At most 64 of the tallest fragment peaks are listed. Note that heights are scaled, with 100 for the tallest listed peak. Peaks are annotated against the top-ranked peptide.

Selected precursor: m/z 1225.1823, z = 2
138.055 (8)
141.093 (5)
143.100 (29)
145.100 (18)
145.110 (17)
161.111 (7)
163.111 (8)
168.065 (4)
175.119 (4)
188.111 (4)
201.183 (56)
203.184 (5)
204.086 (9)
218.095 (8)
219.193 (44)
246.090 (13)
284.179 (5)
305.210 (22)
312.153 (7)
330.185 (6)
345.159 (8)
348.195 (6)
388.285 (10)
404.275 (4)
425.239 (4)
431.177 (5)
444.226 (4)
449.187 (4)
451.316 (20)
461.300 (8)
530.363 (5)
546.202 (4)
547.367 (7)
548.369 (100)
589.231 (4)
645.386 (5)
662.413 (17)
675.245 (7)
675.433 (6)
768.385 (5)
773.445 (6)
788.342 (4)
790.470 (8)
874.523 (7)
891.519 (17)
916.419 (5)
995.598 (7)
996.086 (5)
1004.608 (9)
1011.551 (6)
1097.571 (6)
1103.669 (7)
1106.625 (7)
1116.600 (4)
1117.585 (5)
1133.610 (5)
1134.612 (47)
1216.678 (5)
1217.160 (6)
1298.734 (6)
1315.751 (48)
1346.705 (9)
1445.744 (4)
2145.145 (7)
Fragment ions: a(2) = 218.095, b(2) = 246.090, cleaved tag = 305.210, int(PDV) = 312.153, b(3) = 345.159, int(PDVI) = 425.239, y(1) = 451.316, y(2)-H2O = 530.363, y(2) = 548.369, b(5) = 589.231, y(3)-NH3 = 645.386, y(3) = 662.413, int(ELK[+304.2054]) = 675.433, y(4)-NH3 = 773.445, y(4) = 790.470, y(10)²⁺ = 874.523, y(5) = 891.519, y(12)²⁺ = 995.598, y(6) = 1004.608, y(7) = 1103.669, b(7)-H2O = 1116.600, b(7)-NH3 = 1117.585, b(7) = 1134.612, p-NH3²⁺ = 1216.678, y(9)-NH3 = 1298.734, y(9) = 1315.751
Peptide: NMVDELK[+304.2054]PDVITQNPK[+304.2054], secure
Modified residues: an iTRAQ 8-plex tag on K7 and an iTRAQ 8-plex tag on K16
Formula: C93[13C]14H181N27[15N]2O33S
Share of listed intensity explained: 52%
Backbone bonds with an ion: 13 of 15
Measured neutral mass: 2448.350 Da
Residues whose order the peaks leave open: N1-M2, P8-D9

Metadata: The sample was prepared from Penaeus vannamei. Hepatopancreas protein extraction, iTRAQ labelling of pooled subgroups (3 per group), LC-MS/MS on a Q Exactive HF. The protease used was trypsin. The data come from Q Exactive HF.